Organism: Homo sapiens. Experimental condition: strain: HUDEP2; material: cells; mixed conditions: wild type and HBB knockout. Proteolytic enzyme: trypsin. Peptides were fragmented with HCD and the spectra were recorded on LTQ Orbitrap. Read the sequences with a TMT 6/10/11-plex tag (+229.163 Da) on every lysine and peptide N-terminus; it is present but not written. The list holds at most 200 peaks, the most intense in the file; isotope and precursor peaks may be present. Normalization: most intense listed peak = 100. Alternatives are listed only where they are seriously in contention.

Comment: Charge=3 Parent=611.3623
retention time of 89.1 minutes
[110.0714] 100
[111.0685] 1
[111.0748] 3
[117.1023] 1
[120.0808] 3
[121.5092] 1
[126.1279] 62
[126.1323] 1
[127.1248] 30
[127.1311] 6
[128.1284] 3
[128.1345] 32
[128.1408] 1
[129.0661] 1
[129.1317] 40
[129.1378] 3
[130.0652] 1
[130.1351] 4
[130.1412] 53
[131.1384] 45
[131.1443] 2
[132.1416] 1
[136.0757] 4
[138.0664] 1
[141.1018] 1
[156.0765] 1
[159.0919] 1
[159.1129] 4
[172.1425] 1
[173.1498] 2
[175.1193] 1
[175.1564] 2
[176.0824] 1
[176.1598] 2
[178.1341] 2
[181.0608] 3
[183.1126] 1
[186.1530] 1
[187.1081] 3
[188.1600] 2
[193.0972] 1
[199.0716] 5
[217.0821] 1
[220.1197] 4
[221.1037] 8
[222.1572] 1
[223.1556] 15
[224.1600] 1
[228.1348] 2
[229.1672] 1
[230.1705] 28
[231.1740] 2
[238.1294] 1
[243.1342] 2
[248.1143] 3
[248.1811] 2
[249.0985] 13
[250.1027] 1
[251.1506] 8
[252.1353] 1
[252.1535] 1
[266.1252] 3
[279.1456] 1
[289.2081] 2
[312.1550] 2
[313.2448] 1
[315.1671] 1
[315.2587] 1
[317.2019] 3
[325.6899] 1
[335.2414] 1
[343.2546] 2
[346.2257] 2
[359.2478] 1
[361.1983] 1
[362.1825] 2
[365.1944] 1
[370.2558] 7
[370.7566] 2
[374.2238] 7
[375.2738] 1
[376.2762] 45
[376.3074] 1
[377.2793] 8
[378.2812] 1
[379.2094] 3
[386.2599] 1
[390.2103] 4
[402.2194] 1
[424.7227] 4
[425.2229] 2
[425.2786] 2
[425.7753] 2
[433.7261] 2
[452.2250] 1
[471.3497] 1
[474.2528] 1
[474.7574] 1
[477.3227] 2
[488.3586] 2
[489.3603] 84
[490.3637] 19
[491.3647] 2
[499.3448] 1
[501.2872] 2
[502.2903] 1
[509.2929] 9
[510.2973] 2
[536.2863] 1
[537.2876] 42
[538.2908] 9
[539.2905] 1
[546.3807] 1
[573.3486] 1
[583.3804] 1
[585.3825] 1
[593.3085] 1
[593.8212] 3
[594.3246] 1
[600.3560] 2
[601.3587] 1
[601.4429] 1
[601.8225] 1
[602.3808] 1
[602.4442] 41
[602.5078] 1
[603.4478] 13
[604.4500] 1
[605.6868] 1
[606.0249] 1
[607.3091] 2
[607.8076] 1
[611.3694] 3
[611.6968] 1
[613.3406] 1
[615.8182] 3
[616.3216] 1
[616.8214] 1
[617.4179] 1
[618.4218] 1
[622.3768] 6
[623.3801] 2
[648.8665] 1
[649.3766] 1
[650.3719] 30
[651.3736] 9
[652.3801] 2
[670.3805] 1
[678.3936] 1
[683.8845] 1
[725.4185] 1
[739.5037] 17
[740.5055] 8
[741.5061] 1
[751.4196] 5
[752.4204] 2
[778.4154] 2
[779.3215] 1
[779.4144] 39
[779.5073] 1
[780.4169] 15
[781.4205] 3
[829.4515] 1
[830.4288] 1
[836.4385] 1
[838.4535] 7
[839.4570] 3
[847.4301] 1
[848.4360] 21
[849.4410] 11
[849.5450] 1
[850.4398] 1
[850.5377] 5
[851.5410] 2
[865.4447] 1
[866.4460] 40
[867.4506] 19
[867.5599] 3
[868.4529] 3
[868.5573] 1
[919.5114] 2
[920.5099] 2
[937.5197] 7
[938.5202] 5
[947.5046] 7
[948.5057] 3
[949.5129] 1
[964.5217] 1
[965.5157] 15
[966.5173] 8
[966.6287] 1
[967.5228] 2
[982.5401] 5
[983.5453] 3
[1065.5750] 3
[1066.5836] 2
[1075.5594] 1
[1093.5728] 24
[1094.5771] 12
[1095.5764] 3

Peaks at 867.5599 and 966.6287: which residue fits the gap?
With a residue mass of 99.0684, valine (V) matches the gap of 99.0688.

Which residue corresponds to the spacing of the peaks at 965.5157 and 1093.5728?
A difference of 128.0571 is observed; it matches glutamine (Q), residue mass 128.0586.

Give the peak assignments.
376.2762 (y1), 489.3603 (y2), 602.4442 (y3), 739.5037 (y4), 370.2558 (y4++), 867.5599 (y5), 966.6287 (y6), 317.2019 (b1), 374.2238 (b2), 537.2876 (b3), 650.3719 (b4), 779.4144 (b5), 866.4460 (b6), 965.5157 (b7), 1093.5728 (b8), 615.8182 (b9++), 359.2478 (y1-NH3), 471.3497 (y2-H2O), 850.5377 (y5-NH3), 848.4360 (b6-H2O), 947.5046 (b7-H2O), 1075.5594 (b8-H2O), 607.3091 (b9-NH3++), 289.2081 (a1), 346.2257 (a2), 509.2929 (a3), 622.3768 (a4), 751.4196 (a5), 838.4535 (a6), 937.5197 (a7), 1065.5750 (a8), 605.6868 (prec-NH3+++), 159.1129 (int. SV-CO), 187.1081 (int. SV), 199.0716 (int. ES-H2O), 217.0821 (int. ES), 223.1556 (int. HI-CO), 228.1348 (int. VQ), 238.1294 (int. QH-CO), 243.1342 (int. IE), 251.1506 (int. HI), 266.1252 (int. QH), 315.1671 (int. SVQ), 365.1944 (int. VQH), 379.2094 (int. QHI), 452.2250 (int. SVQH), 110.0714 (imm. H), 136.0757 (imm. Y), 230.1705 (whole tag), 126.1279 (reporter ion), 126.1323 (reporter ion), 127.1248 (reporter ion), 127.1311 (reporter ion), 128.1284 (reporter ion), 128.1345 (reporter ion), 128.1408 (reporter ion), 129.1317 (reporter ion), 129.1378 (reporter ion), 130.1351 (reporter ion), 130.1412 (reporter ion), 131.1384 (reporter ion), 131.1443 (reporter ion), 111.0748 (imm. H isotope), 132.1416 (reporter ion isotope), 224.1600 (int. HI-CO isotope), 231.1740 (whole tag isotope), 252.1535 (int. HI isotope), 370.7566 (y4++ isotope), 377.2793 (y1 isotope), 378.2812 (y1 2nd isotope), 490.3637 (y2 isotope), 491.3647 (y2 2nd isotope), 510.2973 (a3 isotope), 538.2908 (b3 isotope), 539.2905 (b3 2nd isotope), 603.4478 (y3 isotope), 604.4500 (y3 2nd isotope), 606.0249 (prec-NH3+++ isotope), 607.8076 (b9-NH3++ isotope), 616.3216 (b9++ isotope), 616.8214 (b9++ 2nd isotope), 623.3801 (a4 isotope), 651.3736 (b4 isotope), 652.3801 (b4 2nd isotope), 740.5055 (y4 isotope), 741.5061 (y4 2nd isotope), 752.4204 (a5 isotope), 780.4169 (b5 isotope), 781.4205 (b5 2nd isotope), 839.4570 (a6 isotope), 849.4410 (b6-H2O isotope), 850.4398 (b6-H2O 2nd isotope), 851.5410 (y5-NH3 isotope), 867.4506 (b6 isotope), 868.4529 (b6 2nd isotope), 868.5573 (y5 isotope), 938.5202 (a7 isotope), 948.5057 (b7-H2O isotope), 949.5129 (b7-H2O 2nd isotope), 966.5173 (b7 isotope), 967.5228 (b7 2nd isotope), 1066.5836 (a8 isotope), 1094.5771 (b8 isotope), 1095.5764 (b8 2nd isotope)

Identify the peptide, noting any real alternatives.
SGYIESVQHILK - firm, 99%

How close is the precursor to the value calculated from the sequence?
The computed m/z is 611.3609; the error is therefore +2.3 ppm.

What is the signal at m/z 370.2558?
It is y4++ at m/z 370.2558: the last 4 residues (HILK), charge 2+.

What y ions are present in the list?
y1, y2, y3, y4, y5 and y6.

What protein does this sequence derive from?
Mitochondrial genome maintenance exonuclease 1 (MGME1, Q9BQP7), residues 203 to 214.